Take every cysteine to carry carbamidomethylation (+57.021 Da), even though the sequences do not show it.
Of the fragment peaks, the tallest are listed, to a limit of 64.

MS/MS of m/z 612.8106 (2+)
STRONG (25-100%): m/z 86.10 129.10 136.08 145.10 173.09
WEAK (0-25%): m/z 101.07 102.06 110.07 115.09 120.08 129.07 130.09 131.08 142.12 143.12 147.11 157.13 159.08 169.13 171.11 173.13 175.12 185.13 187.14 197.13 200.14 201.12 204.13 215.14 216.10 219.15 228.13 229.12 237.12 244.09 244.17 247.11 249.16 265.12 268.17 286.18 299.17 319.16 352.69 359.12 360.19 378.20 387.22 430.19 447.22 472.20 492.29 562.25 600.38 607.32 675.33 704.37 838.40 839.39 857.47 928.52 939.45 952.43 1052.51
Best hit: TALTYLDQDGK (prob. 0.99)
Modified residues: none | Elemental formula: C53H85N13O20 | Calculated mass: 1223.6034 Da | Precursor error: +2.7 ppm | Bonds covered: 9 of 10 | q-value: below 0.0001 | Residues the ladder does not order: T1-A2
Peak labels: 86.10 -> L/I immonium, 101.07 -> Q immonium, 129.10 -> y1-H2O, 130.09 -> y1-NH3, 136.08 -> Y immonium, 145.10 -> a2, 147.11 -> y1, 157.13 -> int. AL-CO, 173.09 -> b2, 185.13 -> int. AL, 187.14 -> int. LT-CO, 197.13 -> int. LT-H2O, 201.12 -> int. LD-CO, 204.13 -> y2, 215.14 -> int. LT, 216.10 -> int. DQ-CO, 229.12 -> int. LD, 237.12 -> int. TY-CO, 244.09 -> int. DQ, 247.11 -> int. TY-H2O, 265.12 -> int. TY, 268.17 -> b3-H2O, 286.18 -> b3, 319.16 -> y3, 359.12 -> int. DQD, 360.19 -> int. LTY-H2O, 378.20 -> int. LTY, 387.22 -> b4, 430.19 -> y4-NH3, 447.22 -> y4, 562.25 -> y5, 675.33 -> y6, 838.40 -> y7, 939.45 -> y8

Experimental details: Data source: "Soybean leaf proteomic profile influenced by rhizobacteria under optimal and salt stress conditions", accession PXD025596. The sample is from Glycine max. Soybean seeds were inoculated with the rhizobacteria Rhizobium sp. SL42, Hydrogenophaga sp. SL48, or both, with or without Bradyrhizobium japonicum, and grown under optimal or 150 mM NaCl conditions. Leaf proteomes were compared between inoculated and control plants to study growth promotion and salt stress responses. Recorded for this sample: material: leaf; setting: growth chamber, vermiculite; time: 28 days after planting. Enzyme: trypsin. MS used: Q Exactive HF.